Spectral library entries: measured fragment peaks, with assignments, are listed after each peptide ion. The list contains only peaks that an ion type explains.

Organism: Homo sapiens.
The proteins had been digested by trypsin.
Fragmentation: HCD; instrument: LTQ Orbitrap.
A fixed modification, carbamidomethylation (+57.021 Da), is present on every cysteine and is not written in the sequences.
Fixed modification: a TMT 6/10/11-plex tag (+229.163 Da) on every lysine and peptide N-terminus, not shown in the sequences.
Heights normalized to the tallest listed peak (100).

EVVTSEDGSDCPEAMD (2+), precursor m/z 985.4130
133.043:15 <immonium C(cam)>
175.090:19 <internal AM-28>
199.107:33 <internal PE-28>
203.084:12 <internal AM>
227.102:100 <internal PE>
230.170:11 <whole tag>
258.090:8 <internal CP>
265.085:15 <y2>
298.139:94 <internal PEA>
359.212:27 <b1>
387.132:26 <internal CPE>
429.178:11 <internal PEAM>
458.280:45 <b2>
557.348:85 <b3>
562.216:32 <y5>
658.396:55 <b4>
727.417:13 <b5-18>
745.427:25 <b5>
846.474:8 <a6>
856.457:10 <b6-18>
874.469:41 <b6>
989.495:60 <b7>
1046.519:23 <b8>
1105.555:7 <a9>
1115.537:8 <b9-18>
1133.548:20 <b9>
1230.566:17 <b10-18>
1248.575:72 <b10>
1380.608:22 <a11>
1408.604:41 <b11>
Estimated confidence: firm